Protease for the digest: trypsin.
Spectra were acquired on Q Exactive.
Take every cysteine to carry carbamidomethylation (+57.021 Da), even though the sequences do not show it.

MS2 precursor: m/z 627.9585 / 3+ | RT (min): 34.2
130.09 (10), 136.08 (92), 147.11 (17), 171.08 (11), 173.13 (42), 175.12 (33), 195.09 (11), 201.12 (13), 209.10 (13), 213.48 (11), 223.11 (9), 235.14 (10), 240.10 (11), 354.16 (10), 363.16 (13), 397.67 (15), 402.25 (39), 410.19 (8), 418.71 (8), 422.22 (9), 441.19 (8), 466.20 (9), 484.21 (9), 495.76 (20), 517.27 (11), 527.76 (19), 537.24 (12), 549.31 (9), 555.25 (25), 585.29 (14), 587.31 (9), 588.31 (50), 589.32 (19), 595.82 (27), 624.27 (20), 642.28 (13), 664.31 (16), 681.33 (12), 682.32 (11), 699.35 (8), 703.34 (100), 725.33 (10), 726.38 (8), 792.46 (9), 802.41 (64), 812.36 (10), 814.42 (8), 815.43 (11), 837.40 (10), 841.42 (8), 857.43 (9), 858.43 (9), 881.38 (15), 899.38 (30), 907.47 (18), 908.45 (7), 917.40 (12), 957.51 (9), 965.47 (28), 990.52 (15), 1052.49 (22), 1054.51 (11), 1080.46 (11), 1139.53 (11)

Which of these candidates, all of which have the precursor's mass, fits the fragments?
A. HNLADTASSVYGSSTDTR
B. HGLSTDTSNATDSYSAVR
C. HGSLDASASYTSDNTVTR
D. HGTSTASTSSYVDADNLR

Chosen: D (HGTSTASTSSYVDADNLR).

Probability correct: 99%
Ion assignments: 136.08 is Imm-Y, 175.12 is y1, 195.09 is b2, 363.16 is b8-H2O++, 402.25 is y3, 466.20 is b5-H2O, 484.21 is b5, 517.27 is y4, 537.24 is b6-H2O, 555.25 is b6, 588.31 is y5, 624.27 is b7-H2O, 642.28 is b7, 664.31 is y12++, 703.34 is y6, 725.33 is b8-H2O, 802.41 is y7, 812.36 is b9-H2O, 899.38 is b10-H2O, 917.40 is b10, 965.47 is y8, 1052.49 is y9, 1080.46 is b11, 1139.53 is y10